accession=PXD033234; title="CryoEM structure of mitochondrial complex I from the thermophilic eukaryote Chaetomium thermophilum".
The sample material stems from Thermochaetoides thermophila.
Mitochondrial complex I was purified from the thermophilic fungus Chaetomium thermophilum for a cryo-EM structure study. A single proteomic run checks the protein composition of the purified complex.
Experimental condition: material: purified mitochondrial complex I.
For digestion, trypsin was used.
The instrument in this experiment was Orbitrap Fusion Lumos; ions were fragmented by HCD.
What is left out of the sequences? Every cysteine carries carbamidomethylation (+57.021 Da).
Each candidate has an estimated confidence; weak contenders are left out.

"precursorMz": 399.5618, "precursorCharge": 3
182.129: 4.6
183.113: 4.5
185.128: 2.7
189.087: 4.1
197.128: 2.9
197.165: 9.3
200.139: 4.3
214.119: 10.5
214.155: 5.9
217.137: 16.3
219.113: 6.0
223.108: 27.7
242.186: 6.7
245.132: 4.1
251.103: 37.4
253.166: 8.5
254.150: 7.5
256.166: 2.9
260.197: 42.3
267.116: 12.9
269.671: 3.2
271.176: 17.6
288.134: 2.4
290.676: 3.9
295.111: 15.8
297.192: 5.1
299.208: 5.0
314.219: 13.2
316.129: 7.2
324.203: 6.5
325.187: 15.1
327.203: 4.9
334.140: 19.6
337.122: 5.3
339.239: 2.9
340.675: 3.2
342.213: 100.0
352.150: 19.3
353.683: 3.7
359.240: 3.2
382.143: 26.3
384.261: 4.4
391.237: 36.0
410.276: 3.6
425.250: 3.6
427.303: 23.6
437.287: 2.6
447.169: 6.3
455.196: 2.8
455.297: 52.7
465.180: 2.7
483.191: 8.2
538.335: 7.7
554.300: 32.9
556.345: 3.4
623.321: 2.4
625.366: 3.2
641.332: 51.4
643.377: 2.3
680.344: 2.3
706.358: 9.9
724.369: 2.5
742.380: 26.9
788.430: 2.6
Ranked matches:
1) KAAAITSYMIK [99%]
Modifications: none | Elemental formula: C54H93N13O15S | Calculated monoisotopic mass: 1195.6635 Da | Precursor mass error: +0.1 ppm | Share of listed intensity explained: 87% | Cleavages seen: 8 of 10 | Source protein: Protein disulfide-isomerase (CTHT_0067360, G0SGS2) | Species: Chaetomium thermophilum | Order not shown by the fragments: K1-A2, I10-K11
Ion assignments: 182.129 = b2-H2O, 183.113 = b2-NH3, 185.128 = int AI, 189.087 = int TS, 200.139 = b2, 214.119 = int AAA, 217.137 = int MI-CO, 223.108 = int SY-CO, 242.186 = y2-H2O, 245.132 = int MI, 251.103 = int SY, 253.166 = b3-H2O, 254.150 = b3-NH3, 256.166 = int AAI, 260.197 = y2, 267.116 = int YM-CO, 269.671 = b6-H2O(2+), 271.176 = b3, 295.111 = int YM, 314.219 = a4, 324.203 = b4-H2O, 325.187 = b4-NH3, 327.203 = int AAAI, 334.140 = int TSY-H2O, 342.213 = b4, 352.150 = int TSY, 382.143 = int SYM, 391.237 = y3, 427.303 = a5, 437.287 = b5-H2O, 455.297 = b5, 483.191 = int TSYM, 538.335 = b6-H2O, 554.300 = y4, 556.345 = b6, 623.321 = y5-H2O, 625.366 = b7-H2O, 641.332 = y5, 643.377 = b7, 724.369 = y6-H2O, 742.380 = y6, 788.430 = b8-H2O